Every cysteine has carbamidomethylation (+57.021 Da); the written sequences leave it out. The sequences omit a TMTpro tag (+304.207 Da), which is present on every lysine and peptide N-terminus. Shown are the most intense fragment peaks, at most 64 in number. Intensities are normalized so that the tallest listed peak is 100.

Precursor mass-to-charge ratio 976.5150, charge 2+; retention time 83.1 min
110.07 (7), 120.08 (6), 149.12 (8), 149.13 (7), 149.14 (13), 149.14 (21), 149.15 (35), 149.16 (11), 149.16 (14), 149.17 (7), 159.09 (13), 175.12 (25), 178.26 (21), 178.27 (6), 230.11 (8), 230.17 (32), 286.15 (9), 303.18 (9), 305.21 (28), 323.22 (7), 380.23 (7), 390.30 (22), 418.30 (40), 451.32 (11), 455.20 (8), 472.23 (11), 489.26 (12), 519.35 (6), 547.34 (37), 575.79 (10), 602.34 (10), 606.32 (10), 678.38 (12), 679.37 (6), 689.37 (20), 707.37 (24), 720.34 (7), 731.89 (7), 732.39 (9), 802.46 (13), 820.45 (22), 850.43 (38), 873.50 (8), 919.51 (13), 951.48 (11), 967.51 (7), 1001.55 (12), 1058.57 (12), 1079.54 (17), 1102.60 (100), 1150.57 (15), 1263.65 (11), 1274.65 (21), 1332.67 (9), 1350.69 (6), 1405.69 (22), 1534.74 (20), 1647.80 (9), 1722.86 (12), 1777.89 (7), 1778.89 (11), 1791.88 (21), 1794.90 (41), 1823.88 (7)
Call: LEMGDTQALSLWQR [99%]
Modifications: only the fixed ones
Molecular formula: C79[13C]7H139N21[15N]2O26S
Precursor mass error: -0.2 ppm
Explained intensity: 56%
Backbone bonds with an ion: 12 of 13
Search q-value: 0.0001
Residues the ladder does not order: G4-D5
Matched peaks:
ion	m/z
y9	1102.60
b1	418.30
b5	850.43
b2	547.34
cleaved tag	305.21
y1	175.12
a1	390.30
y12	1405.69
y11	1274.65
y13	1534.74
y5	689.37
b7	1079.54
b8	1150.57
y6	802.46
imm W	159.09
b3	678.38
y3	489.26
y8	1001.55
y3-NH3	472.23
b6	951.48
b9	1263.65
y4	602.34
y2	303.18
b10-H2O	1332.67
y2-NH3	286.15
TQ internal	230.11
y7	873.50
p-H2O^2+	967.51
a2	519.35
b10	1350.69

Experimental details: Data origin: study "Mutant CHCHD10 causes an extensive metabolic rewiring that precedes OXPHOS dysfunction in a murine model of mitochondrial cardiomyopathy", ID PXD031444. Sample source (organism): Mus musculus. Protein cleavage by trypsin. Spectra from Orbitrap Fusion Lumos, fragmentation method HCD.